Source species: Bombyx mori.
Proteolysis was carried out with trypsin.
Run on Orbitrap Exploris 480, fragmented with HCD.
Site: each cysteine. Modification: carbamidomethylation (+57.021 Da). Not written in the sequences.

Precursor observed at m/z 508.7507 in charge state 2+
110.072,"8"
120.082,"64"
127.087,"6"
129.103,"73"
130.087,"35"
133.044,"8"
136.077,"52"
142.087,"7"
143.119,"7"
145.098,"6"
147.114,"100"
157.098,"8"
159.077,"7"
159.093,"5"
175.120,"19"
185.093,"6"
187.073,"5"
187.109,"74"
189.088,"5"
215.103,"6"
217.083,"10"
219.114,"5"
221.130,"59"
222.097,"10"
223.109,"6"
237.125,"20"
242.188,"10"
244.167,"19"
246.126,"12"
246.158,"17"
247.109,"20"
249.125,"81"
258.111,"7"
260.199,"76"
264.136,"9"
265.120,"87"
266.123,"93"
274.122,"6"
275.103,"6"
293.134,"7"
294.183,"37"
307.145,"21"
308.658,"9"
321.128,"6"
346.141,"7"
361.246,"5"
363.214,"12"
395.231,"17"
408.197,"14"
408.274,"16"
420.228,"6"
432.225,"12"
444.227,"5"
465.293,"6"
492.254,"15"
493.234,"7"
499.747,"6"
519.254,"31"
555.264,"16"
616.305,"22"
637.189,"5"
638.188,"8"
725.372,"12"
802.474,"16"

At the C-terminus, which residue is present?
Lysine, i.e. K.

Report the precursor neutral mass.
Neutral mass = 2 × (m/z − 1.00728) = 1015.487 Da.

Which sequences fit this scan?
QYGLFTCK - 99%

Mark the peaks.
120.082: Imm-F | 129.103: y1-18 | 130.087: y1-17 | 133.044: Imm-C(cam) | 136.077: Imm-Y | 147.114: y1 | 264.136: a2 | 274.122: b2-18 | 275.103: b2-17 | 307.145: y2 | 408.197: y3 | 444.227: b4-18 | 499.747: parent-18^2 | 555.264: y4 | 725.372: y6